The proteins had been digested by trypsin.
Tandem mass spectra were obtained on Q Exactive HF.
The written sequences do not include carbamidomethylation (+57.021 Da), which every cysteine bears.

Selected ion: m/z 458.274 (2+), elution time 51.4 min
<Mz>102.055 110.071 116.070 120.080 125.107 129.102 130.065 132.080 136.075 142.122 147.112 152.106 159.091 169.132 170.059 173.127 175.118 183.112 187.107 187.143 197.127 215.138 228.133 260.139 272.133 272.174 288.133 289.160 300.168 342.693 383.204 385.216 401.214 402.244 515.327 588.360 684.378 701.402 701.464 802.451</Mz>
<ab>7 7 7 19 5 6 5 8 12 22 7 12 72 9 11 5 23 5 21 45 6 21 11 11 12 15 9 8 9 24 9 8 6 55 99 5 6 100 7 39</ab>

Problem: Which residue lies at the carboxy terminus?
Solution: Arginine (R)

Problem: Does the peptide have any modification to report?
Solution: The answer is no.

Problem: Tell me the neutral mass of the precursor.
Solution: Evaluating 2 × (m/z − 1.00728) gives 914.533 Da.

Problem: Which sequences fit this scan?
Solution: LTWLLNR
Chance of being right: 0.99
Alternatives: none

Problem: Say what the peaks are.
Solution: 701.402 (y5+), 515.327 (y4+), 159.091 (immonium W), 402.244 (y3+), 187.143 (a2+), 802.451 (y6+), 342.693 (y5-NH3++), 175.118 (y1+), 215.138 (b2+), 272.174 (int(WL-CO)), 272.133 (y2-NH3+), 260.139 (int(TW-CO)), 228.133 (int(LN)), 383.204 (b3-H2O+), 300.168 (int(WL)), 288.133 (int(TW)), 289.160 (y2+), 385.216 (y3-NH3+), 684.378 (y5-NH3+), 197.127 (b2-H2O+), 401.214 (b3+)

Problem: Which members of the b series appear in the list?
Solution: b2 and b3.

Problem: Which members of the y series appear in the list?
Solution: y1, y2, y3, y4, y5 and y6.

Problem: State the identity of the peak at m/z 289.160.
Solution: For m/z 289.160, the assignment is y2+: the last 2 residues (NR), charge 1+.

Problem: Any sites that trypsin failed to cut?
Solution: No missed cleavages.